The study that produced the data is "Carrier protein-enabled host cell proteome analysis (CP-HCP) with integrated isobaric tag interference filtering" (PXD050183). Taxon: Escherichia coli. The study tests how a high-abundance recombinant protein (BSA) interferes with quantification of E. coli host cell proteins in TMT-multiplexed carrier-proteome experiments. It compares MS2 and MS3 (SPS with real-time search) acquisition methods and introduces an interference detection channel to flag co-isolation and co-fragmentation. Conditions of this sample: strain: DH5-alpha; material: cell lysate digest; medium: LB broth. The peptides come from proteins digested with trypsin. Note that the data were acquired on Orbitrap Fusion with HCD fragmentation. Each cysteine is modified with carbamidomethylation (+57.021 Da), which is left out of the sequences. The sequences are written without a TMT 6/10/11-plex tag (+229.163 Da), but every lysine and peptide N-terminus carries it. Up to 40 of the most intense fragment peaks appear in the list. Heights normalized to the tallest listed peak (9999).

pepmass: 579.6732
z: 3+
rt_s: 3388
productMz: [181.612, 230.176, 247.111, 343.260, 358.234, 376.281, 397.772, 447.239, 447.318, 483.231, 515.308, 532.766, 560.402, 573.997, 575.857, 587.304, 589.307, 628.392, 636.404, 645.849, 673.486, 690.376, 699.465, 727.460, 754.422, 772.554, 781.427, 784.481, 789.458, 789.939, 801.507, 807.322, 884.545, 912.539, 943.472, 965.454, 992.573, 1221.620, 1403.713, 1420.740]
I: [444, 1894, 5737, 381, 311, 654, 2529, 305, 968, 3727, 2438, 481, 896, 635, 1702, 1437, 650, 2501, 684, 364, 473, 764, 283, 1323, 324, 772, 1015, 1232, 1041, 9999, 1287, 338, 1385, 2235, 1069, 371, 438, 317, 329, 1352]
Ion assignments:
mz,ion
376.281,y1 +K
447.318,y2 +A
560.402,y3 +L
673.486,y4 +L
772.554,y5 +V
575.857,y8^2+ +QID(+21.98)
358.234,b1 +Q
587.304,b3 +ND
965.454,b6 +QID(+21.98)
573.997,precursor-17^3+
Best hit: QNDQIDVLLAK with a sodium ion in place of a proton (+21.982 Da); the site is not settled
Probability: 0.90
Source protein: D-galactose/methyl-galactoside binding periplasmic protein MglB (mglB, P0AEE5)
Species: Escherichia coli
Neutral mass: 1735.998 Da